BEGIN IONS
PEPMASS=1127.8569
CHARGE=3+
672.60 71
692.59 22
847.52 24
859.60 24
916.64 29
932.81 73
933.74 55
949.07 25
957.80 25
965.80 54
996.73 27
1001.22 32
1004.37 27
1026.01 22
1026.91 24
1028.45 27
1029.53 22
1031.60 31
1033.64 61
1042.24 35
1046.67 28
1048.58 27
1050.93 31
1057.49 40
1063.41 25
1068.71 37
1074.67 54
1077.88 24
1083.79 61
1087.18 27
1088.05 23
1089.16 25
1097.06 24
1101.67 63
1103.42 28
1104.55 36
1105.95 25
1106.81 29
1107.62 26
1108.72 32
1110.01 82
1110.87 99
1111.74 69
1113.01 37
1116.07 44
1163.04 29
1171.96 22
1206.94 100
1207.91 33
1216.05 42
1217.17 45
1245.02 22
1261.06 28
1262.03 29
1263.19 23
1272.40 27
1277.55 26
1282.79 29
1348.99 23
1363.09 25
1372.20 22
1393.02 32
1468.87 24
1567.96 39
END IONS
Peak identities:
1050.93,y18++
1277.55,y22++
1363.09,y24++ +DG
1057.49,y28+++
1282.79,b12+
1393.02,b25++
1028.45,y9-NH3+
1029.53,y9-NH3+ isotope
Top candidate: VLTVDEDGKPLDMYESLQSESIGFMTTGM[Dioxidation]R
Match confidence: unlikely
Could also be: VLTVDEDGKPLDMYESLQSESIGFM[Dioxidation]TTGMR (unlikely)
Precursor neutral mass: 3380.549 Da

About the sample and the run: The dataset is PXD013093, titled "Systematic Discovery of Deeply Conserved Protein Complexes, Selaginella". The origin of the sample is Selaginella moellendorffii. Recorded for this sample: run type: fraction series; material: green tissue; extract: native protein extract, size exclusion chromatography; fraction: SEC fraction 05. Enzyme used for proteolysis: trypsin. The mass spectrometer used for acquisition was Orbitrap Fusion Lumos. MS2 resolution: low (0.5 m/z tolerance).